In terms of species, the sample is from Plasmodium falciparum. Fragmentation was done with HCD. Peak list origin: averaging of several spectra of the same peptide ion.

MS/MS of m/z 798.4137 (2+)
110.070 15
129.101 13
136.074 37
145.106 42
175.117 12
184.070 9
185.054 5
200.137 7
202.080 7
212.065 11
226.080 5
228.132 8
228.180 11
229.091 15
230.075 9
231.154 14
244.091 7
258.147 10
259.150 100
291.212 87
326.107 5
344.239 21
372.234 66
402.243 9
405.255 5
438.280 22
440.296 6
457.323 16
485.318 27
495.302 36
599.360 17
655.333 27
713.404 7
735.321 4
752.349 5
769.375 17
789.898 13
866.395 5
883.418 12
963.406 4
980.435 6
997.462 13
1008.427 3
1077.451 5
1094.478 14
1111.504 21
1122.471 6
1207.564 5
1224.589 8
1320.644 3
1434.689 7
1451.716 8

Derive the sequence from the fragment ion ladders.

With a charge of 2+, the precursor at m/z 798.4137 amounts to 1594.813 Da as a neutral molecule.

y series, C-terminal end first, starting from the mass of water plus a proton (19.018):
y1 291.212: +272.194 = K(+144.10)
y2 438.280: +147.068 = F
y3 495.302: +57.022 = G
y 655.333: +160.031 = a mass that would fit C + G
y 769.375: +114.042 = N
y 883.418: +114.043 = N
y 997.462: +114.044 = N
y 1111.504: +114.042 = N
y 1224.589: +113.085 = L/I
Step from the last y ion to MH+: 371.23 = a mass that would fit A + R, or L/I + N, or Q + V, after taking off the terminal +144.10

The b series is read from the N-terminus and starts from a proton (1.007):
b1 259.150: +258.143 = N with the terminal +144.10
b2 372.234: +113.084 = L/I
b3 485.318: +113.084 = L/I
b4 599.360: +114.042 = N
b5 713.404: +114.044 = N

Result: (itraq4)-NLLNNNN[160.031 Da]GFK(itraq4), incomplete where a mass is shown. L stands for leucine or isoleucine, which have the same mass.

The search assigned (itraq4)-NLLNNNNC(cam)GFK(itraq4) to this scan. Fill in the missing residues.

C(cam) weighs 160.031, for the gap of 160.031.
The peptide's calculated mass is 1594.813 Da.

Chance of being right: 0.99
Assignments: 291.212 [y1], 438.280 [y2], 495.302 [y3], 655.333 [y4], 769.375 [y5], 883.418 [y6], 997.462 [y7], 1111.504 [y8], 1224.589 [y9], 259.150 [b1], 372.234 [b2], 485.318 [b3], 599.360 [b4], 713.404 [b5], 752.349 [y5-NH3], 866.395 [y6-NH3], 980.435 [y7-NH3], 1094.478 [y8-NH3], 1207.564 [y9-NH3], 1320.644 [y10-NH3], 231.154 [a1], 344.239 [a2], 457.323 [a3], 789.898 [precursor-NH3++], 200.137 [internal LN-CO], 228.132 [internal LN], 229.091 [internal NN], 145.106 [whole tag]